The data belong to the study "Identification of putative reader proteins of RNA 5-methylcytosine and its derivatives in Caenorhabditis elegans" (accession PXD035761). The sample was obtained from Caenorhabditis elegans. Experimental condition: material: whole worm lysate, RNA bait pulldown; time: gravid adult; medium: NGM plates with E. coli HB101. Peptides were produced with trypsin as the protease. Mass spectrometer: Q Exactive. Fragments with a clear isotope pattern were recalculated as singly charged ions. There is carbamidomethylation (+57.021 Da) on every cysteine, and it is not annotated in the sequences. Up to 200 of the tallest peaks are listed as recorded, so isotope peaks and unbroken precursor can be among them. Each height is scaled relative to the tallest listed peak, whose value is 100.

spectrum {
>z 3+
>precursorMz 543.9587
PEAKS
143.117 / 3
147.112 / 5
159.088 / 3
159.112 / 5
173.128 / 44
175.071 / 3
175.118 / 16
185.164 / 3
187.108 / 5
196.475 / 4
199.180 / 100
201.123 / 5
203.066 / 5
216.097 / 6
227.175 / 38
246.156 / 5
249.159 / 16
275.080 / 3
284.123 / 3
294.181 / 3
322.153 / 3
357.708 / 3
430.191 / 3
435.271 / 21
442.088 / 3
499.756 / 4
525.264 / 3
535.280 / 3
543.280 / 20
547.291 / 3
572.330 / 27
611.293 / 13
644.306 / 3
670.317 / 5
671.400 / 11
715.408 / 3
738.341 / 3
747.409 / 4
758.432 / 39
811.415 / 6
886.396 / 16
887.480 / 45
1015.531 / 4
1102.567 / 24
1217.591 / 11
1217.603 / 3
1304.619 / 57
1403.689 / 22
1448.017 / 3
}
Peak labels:
y1 +R	175.12
y3 +FL	435.27
y4 +H	572.33
y5 +V	671.40
y6 +S	758.43
y7 +E	887.48
y8 +Q	1015.53
y9 +S	1102.57
y10 +D	1217.59
y11 +S	1304.62
y12 +V	1403.69
b2 +II	227.18
y8-NH3++	499.76
y11-NH3++	644.31
a2	199.18
internal VS-CO	159.11
internal SD-CO	175.07
internal VS	187.11
internal SD	203.07
internal SQ	216.10
ID: IIVSDSQESVHFLR (0.99)
Share of listed intensity explained: 70%
Bonds covered: 11 of 13
Source protein: Splicing factor 3B subunit 3 (teg-4, O44985)
Organism: Caenorhabditis elegans